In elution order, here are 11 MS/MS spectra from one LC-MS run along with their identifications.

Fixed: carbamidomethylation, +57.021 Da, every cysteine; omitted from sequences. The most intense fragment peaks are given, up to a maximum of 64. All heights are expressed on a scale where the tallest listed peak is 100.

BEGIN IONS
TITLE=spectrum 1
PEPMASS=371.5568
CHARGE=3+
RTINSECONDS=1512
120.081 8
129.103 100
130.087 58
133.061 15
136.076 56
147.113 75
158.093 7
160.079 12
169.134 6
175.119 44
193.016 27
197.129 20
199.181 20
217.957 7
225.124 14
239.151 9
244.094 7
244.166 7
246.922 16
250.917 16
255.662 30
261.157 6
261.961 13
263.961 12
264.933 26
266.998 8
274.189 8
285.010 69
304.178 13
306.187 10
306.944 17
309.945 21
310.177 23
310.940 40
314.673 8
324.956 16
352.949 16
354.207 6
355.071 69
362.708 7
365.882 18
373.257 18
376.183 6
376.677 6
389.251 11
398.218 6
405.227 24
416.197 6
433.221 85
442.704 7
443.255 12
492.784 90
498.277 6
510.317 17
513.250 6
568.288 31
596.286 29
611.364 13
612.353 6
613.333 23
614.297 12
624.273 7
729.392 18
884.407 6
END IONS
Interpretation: KVRPQDLTR
Conf.: probable, 90%
Molecular formula: C47H85N17O14
Precursor error: +2.1 ppm
Explained intensity: 15%
Protein: Signal recognition particle subunit SRP68 (SRP68, Q0N2R7)
Fragment assignments: 175.119 -> y1 | 389.251 -> y3 | 729.392 -> y6 | 443.255 -> y7^2+ | 492.784 -> y8^2+ | 362.708 -> b6^2+ | 158.093 -> y1-17 | 365.882 -> parent-17^3+

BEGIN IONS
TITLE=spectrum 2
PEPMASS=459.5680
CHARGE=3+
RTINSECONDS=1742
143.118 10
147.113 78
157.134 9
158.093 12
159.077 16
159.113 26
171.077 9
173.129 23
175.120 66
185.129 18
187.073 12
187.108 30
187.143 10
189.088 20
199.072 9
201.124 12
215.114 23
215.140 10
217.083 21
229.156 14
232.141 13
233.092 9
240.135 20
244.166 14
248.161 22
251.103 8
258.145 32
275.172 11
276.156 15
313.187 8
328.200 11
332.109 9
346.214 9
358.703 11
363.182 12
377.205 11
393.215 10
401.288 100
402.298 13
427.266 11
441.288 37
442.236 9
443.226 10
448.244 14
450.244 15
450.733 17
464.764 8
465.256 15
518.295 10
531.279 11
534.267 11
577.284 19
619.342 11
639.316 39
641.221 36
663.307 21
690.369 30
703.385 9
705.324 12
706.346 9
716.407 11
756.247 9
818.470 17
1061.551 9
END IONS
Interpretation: VSEDQKLEATEK
Conf.: confident, 99%
Molecular formula: C57H97N15O24
Precursor error: -0.7 ppm
Explained intensity: 31%
Protein: DnaJ-10 (100302622, H6VTQ0)
Fragment assignments: 147.113 -> y1 | 276.156 -> y2 | 377.205 -> y3 | 448.244 -> y4 | 577.284 -> y5 | 690.369 -> y6 | 818.470 -> y7 | 1061.551 -> y9 | 531.279 -> y9^2+ | 639.316 -> y11^2+ | 187.108 -> b2 | 258.145 -> y2-18 | 464.764 -> y8-18^2+ | 465.256 -> y8-17^2+ | 159.113 -> a2 | 332.109 -> SED internal

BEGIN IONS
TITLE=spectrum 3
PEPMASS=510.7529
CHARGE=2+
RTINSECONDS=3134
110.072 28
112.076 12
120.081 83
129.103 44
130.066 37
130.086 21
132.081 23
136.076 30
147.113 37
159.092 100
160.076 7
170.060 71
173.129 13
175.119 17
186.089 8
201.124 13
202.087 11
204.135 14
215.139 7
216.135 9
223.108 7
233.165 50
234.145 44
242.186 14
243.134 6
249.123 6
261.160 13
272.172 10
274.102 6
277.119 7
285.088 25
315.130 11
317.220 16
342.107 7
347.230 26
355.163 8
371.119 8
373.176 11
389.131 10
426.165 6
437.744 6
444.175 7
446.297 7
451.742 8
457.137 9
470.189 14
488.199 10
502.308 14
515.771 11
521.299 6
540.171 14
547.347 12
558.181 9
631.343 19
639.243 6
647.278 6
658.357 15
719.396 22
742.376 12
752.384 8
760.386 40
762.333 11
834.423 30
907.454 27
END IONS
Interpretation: WDGDTVISK
Conf.: confident, 99%
Molecular formula: C45H69N11O16
Precursor error: -1.1 ppm
Explained intensity: 31%
Protein: Uncharacterized protein (101738996, A0A8R2ALQ8)
Fragment assignments: 147.113 -> y1 | 234.145 -> y2 | 347.230 -> y3 | 446.297 -> y4 | 547.347 -> y5 | 719.396 -> y7 | 834.423 -> y8 | 129.103 -> y1-18 | 130.086 -> y1-17 | 216.135 -> y2-18 | 215.139 -> y4-17^2+ | 274.102 -> GDT internal | 389.131 -> DGDT internal | 159.092 -> immonium W

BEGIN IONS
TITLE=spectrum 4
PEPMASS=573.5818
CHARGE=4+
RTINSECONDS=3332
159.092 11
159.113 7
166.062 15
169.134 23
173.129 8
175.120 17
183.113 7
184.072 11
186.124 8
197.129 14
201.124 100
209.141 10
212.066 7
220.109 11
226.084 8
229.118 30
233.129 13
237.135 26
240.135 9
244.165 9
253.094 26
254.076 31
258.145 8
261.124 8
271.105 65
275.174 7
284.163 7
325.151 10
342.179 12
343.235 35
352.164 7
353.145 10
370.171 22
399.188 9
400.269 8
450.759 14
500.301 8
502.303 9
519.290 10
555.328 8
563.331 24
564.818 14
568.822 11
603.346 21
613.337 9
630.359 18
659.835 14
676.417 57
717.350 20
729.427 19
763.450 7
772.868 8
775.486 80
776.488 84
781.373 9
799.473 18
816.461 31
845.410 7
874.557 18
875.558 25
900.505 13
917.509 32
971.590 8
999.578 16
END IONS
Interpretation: VHVDRPVPVHVEKPVPYPVK
Conf.: probable, 90%
Molecular formula: C108H171N29O26
Precursor error: +1.3 ppm
Explained intensity: 13%
Fragment assignments: 343.235 -> y3 | 603.346 -> y5 | 799.473 -> y7 | 237.135 -> b2 | 900.505 -> b8 | 450.759 -> b8^2+ | 999.578 -> b9 | 568.822 -> b10^2+ | 209.141 -> a2
Further peaks fit a co-eluting peptide: DLTSVQNLQK, 2+, precursor 573.31. Ions: 229.118 -> b2 | 275.174 -> y2 | 502.303 -> y4 | 630.359 -> y5 | 729.427 -> y6 | 816.461 -> y7 | 917.509 -> y8

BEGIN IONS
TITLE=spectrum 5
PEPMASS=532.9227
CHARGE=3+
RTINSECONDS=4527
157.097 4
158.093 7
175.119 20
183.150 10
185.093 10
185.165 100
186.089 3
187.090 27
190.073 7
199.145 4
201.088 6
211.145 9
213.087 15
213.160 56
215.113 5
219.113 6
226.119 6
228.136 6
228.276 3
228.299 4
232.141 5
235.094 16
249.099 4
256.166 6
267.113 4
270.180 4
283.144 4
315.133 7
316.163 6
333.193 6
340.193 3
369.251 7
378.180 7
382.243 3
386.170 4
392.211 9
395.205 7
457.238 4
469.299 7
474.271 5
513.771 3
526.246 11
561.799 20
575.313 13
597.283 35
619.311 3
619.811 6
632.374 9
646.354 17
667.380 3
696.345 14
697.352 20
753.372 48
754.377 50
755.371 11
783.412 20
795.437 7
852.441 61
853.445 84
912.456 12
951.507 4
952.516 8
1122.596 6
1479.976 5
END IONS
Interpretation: MMPDPLEHATGLER
Conf.: confident, 99%
Molecular formula: C67H109N19O22S2
Precursor error: +1.7 ppm
Explained intensity: 17%
Protein: Cytochrome c oxidase polypeptide Vb (100134926, Q1HPX0)
Fragment assignments: 175.119 -> y1 | 474.271 -> y4 | 575.313 -> y5 | 646.354 -> y6 | 783.412 -> y7 | 392.211 -> y7^2+ | 912.456 -> y8 | 1122.596 -> y10 | 561.799 -> y10^2+ | 619.311 -> y11^2+ | 158.093 -> y1-17 | 457.238 -> y4-17 | 235.094 -> a2
Further peaks fit a co-eluting peptide: LVVGVAMYGR, 2+, precursor 532.80. Ions: 213.160 -> b2 | 232.141 -> y2 | 369.251 -> b4 | 395.205 -> y3 | 526.246 -> y4 | 597.283 -> y5 | 753.372 -> y7 | 852.441 -> y8 | 951.507 -> y9

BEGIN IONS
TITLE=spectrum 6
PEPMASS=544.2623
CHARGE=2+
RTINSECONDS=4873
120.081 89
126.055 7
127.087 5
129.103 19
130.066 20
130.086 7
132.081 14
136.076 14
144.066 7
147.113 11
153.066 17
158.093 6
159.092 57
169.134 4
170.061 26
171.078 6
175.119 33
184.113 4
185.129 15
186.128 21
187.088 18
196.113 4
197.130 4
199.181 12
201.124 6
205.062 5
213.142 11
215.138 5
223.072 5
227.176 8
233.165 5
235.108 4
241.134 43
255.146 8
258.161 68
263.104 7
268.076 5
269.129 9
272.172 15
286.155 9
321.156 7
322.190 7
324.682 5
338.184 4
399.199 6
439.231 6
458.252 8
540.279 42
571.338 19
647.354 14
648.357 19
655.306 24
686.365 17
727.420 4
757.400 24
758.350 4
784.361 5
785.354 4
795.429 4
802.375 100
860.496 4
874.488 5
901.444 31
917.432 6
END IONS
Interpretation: WVFDTTYR
Conf.: confident, 99%
Molecular formula: C52H70N12O14
Precursor error: -3.1 ppm
Explained intensity: 51%
Fragment assignments: 175.119 -> y1 | 338.184 -> y2 | 439.231 -> y3 | 540.279 -> y4 | 655.306 -> y5 | 802.375 -> y6 | 901.444 -> y7 | 286.155 -> b2 | 158.093 -> y1-17 | 321.156 -> y2-17 | 784.361 -> y6-18 | 785.354 -> y6-17 | 258.161 -> a2 | 235.108 -> FD-28 internal | 263.104 -> FD internal | 120.081 -> immonium F | 136.076 -> immonium Y | 159.092 -> immonium W

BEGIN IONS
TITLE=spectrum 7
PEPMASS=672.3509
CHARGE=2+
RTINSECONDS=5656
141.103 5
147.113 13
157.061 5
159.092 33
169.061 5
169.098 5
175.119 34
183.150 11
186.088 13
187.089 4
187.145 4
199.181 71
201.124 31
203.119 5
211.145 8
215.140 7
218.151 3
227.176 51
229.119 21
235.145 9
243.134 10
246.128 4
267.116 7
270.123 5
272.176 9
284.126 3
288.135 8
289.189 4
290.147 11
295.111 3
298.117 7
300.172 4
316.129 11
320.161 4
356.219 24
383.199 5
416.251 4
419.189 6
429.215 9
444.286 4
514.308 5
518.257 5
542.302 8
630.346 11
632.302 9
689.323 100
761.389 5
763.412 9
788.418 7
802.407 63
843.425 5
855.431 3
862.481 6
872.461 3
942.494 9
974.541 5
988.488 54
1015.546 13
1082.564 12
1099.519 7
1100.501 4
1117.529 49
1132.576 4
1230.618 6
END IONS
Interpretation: LLEWIGNVEDR
Conf.: confident, 99%
Molecular formula: C60H94N16O19
Precursor error: -0.6 ppm
Explained intensity: 74%
Fragment assignments: 175.119 -> y1 | 290.147 -> y2 | 419.189 -> y3 | 518.257 -> y4 | 632.302 -> y5 | 689.323 -> y6 | 802.407 -> y7 | 988.488 -> y8 | 1117.529 -> y9 | 1230.618 -> y10 | 227.176 -> b2 | 356.219 -> b3 | 542.302 -> b4 | 1099.519 -> y9-18 | 1100.501 -> y9-17 | 199.181 -> a2 | 201.124 -> VE-28 internal | 215.140 -> LE-28 internal | 229.119 -> VE internal | 243.134 -> LE internal | 272.176 -> WI-28 internal | 288.135 -> EW-28 internal | 298.117 -> EW-18 internal | 300.172 -> WI internal | 316.129 -> EW internal | 429.215 -> LEW internal | 159.092 -> immonium W

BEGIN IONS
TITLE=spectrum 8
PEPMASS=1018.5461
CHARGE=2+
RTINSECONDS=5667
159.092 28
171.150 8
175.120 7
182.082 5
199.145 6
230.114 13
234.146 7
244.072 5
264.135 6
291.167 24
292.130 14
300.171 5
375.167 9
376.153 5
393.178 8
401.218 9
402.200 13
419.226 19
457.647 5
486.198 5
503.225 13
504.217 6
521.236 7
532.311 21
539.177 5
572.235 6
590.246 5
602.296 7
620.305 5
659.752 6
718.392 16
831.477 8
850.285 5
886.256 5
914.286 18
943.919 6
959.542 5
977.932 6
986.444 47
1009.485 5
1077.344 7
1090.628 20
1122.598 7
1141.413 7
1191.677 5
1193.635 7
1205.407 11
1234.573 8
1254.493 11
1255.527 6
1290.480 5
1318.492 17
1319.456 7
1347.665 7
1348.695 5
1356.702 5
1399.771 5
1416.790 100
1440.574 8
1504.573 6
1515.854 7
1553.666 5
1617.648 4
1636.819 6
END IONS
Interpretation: QYTQVPQTPLYTNTLLR
Conf.: probable, 90%
Molecular formula: C92H146N24O28
Precursor error: +1.9 ppm
Explained intensity: 32%
Fragment assignments: 175.120 -> y1 | 1090.628 -> y9 | 1191.677 -> y10 | 1416.790 -> y12 | 1515.854 -> y13 | 292.130 -> b2 | 393.178 -> b3 | 521.236 -> b4 | 620.305 -> b5 | 1399.771 -> y12-17 | 375.167 -> b3-18 | 376.153 -> b3-17 | 503.225 -> b4-18 | 602.296 -> b5-18 | 264.135 -> a2

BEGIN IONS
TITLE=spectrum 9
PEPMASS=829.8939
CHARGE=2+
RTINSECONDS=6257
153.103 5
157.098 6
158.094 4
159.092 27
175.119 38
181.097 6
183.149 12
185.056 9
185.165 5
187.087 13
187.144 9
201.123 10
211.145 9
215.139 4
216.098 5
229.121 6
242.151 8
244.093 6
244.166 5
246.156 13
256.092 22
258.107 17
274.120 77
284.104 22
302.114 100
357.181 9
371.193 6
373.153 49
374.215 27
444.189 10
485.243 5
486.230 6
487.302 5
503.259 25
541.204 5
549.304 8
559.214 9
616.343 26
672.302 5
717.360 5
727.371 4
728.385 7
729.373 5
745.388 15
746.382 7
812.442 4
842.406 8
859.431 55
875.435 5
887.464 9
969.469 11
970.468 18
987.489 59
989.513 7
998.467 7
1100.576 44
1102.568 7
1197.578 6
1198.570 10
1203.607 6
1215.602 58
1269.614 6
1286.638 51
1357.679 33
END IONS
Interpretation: DWAADLQNELEQAR
Conf.: confident, 99%
Molecular formula: C70H107N21O26
Precursor error: +2.2 ppm
Explained intensity: 80%
Fragment assignments: 175.119 -> y1 | 246.156 -> y2 | 374.215 -> y3 | 503.259 -> y4 | 616.343 -> y5 | 745.388 -> y6 | 859.431 -> y7 | 987.489 -> y8 | 1100.576 -> y9 | 1215.602 -> y10 | 1286.638 -> y11 | 1357.679 -> y12 | 302.114 -> b2 | 373.153 -> b3 | 444.189 -> b4 | 559.214 -> b5 | 672.302 -> b6 | 158.094 -> y1-17 | 486.230 -> y4-17 | 727.371 -> y6-18 | 842.406 -> y7-17 | 969.469 -> y8-18 | 970.468 -> y8-17 | 1198.570 -> y10-17 | 1269.614 -> y11-17 | 284.104 -> b2-18 | 541.204 -> b5-18 | 274.120 -> a2 | 201.123 -> DL-28 internal | 216.098 -> NE-28 internal | 229.121 -> DL internal | 242.151 -> LQ internal | 244.093 -> NE internal | 357.181 -> DLQ internal | 371.193 -> LEQ internal | 159.092 -> immonium W

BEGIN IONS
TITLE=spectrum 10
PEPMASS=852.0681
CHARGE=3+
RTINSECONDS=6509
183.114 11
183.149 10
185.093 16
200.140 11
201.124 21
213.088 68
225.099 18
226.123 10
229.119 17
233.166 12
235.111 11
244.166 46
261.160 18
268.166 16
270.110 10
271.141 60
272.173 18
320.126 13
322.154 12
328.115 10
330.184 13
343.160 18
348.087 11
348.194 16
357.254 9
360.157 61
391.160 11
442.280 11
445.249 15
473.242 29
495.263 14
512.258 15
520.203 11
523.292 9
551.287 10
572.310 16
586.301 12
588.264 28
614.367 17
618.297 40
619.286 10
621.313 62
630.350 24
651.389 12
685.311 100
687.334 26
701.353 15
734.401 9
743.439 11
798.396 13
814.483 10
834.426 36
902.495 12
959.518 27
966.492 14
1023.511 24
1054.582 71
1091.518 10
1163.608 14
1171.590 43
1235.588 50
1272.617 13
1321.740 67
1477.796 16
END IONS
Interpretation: LDPDFLVDFGAEPDGPALPHEM(ox)R
Conf.: probable, 90%
Molecular formula: C114H168N28O37S
Precursor error: -0.8 ppm
Explained intensity: 46%
Fragment assignments: 322.154 -> y2 | 685.311 -> y5 | 343.160 -> y5^2+ | 798.396 -> y6 | 966.492 -> y8 | 1023.511 -> y9 | 512.258 -> y9^2+ | 1235.588 -> y11 | 618.297 -> y11^2+ | 229.119 -> b2 | 588.264 -> b5 | 701.353 -> b6 | 621.313 -> y5-64 | 734.401 -> y6-64 | 1171.590 -> y11-64 | 586.301 -> y11-64^2+ | 201.124 -> a2 | 270.110 -> PDG internal | 320.126 -> DFG internal | 328.115 -> DPD internal | 360.157 -> PDF internal | 391.160 -> DFGA internal | 473.242 -> PDFL internal | 551.287 -> PDGPAL internal | 572.310 -> PDFLV internal | 687.334 -> PDFLVD internal
Further peaks fit a co-eluting peptide: GVNLPGIPVDLPAVSEK, 2+, precursor 852.98. Ions: 271.141 -> b3 | 630.350 -> y6 | 651.389 -> b7 | 1054.582 -> y10 | 1321.740 -> y13

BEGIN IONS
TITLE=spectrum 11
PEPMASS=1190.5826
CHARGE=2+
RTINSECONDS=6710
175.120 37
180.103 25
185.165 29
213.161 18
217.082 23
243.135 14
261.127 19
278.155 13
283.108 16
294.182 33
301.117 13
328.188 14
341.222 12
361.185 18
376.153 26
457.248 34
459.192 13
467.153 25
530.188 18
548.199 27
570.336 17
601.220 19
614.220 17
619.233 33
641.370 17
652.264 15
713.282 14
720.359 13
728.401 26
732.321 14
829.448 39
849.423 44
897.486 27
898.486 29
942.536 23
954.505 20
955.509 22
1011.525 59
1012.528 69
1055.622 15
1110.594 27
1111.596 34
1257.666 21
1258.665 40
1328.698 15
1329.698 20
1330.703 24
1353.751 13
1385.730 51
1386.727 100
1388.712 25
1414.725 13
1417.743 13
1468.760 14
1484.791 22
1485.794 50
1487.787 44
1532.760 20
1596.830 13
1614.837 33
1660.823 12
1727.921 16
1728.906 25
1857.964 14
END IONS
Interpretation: IVDTGSFQDSQM(ox)LLTSALYFK
Conf.: probable, 90%
Molecular formula: C107H166N24O35S
Precursor error: -6.8 ppm
Explained intensity: 23%
Fragment assignments: 294.182 -> y2 | 457.248 -> y3 | 570.336 -> y4 | 641.370 -> y5 | 728.401 -> y6 | 829.448 -> y7 | 942.536 -> y8 | 1055.622 -> y9 | 1330.703 -> y11 | 1417.743 -> y12 | 1532.760 -> y13 | 1660.823 -> y14 | 213.161 -> b2 | 328.188 -> b3 | 720.359 -> b7 | 1353.751 -> y12-64 | 1596.830 -> y14-64 | 185.165 -> a2
Further peaks fit a co-eluting peptide: LM(ox)DFELEVGAFVGGPPTQLGER, 2+, precursor 1189.59. Ions: 175.120 -> y1 | 261.127 -> b2 | 361.185 -> y3 | 376.153 -> b3 | 652.264 -> b5 | 897.486 -> y8 | 954.505 -> y9 | 1011.525 -> y10 | 1110.594 -> y11 | 1257.666 -> y12 | 1328.698 -> y13 | 1385.730 -> y14 | 1484.791 -> y15

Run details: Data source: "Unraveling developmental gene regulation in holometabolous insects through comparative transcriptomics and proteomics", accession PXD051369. The sample was taken from Bombyx mori. Sample details: material: whole animal; time: pupa, day 3 post-pupation; stage: pupa. Digestion protease: trypsin. Setup: Orbitrap Exploris 480, HCD.